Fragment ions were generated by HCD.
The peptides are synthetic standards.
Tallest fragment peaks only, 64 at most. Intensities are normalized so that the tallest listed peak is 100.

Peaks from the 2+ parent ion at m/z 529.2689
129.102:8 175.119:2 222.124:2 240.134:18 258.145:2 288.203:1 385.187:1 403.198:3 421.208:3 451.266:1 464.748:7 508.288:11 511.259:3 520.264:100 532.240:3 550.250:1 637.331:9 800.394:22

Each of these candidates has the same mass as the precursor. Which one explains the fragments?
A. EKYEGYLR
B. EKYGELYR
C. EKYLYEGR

Pick A, EKYEGYLR.

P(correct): 99%
Peak labels:
y1	175.12
b2-H2O	240.13
b2	258.15
y2	288.20
b3-H2O	403.20
b3	421.21
y3	451.27
y7²⁺	464.75
y4	508.29
precursor-H2O²⁺	520.26
b4-H2O	532.24
b4	550.25
y5	637.33
y6	800.39